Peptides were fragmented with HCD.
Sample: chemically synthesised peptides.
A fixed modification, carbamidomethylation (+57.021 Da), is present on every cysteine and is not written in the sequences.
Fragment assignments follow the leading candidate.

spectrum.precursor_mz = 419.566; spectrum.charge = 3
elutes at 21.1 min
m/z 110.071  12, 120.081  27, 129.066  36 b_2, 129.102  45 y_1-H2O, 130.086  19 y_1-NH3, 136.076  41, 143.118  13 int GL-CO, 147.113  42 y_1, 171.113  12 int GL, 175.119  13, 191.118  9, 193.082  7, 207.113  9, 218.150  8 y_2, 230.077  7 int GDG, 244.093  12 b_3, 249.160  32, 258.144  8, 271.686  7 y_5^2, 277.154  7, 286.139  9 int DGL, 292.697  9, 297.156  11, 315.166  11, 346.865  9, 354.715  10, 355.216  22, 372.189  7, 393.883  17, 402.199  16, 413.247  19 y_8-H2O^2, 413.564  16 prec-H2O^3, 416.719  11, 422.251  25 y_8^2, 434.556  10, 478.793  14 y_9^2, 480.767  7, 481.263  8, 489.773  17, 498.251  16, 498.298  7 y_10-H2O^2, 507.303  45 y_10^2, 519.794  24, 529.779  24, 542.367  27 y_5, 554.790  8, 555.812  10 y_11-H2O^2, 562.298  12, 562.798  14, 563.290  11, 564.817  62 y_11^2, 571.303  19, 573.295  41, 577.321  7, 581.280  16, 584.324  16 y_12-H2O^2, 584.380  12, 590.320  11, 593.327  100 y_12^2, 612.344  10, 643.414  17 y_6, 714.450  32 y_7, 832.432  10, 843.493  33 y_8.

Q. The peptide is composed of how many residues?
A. The peptide has 13 residues.

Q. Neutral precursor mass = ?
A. 1255.676 Da, found by subtracting 1.00728 from the m/z and multiplying the difference by 3.

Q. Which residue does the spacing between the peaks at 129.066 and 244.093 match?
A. A difference of 115.027 is observed; it matches aspartate (D), residue mass 115.027.

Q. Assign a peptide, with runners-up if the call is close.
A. AGDGLEATPKVAK (very strong)

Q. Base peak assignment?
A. Ion y_12^2 is the peak at m/z 593.327: the last 12 residues (GDGLEATPKVAK), charge 2+.

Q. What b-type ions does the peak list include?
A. b2 and b3.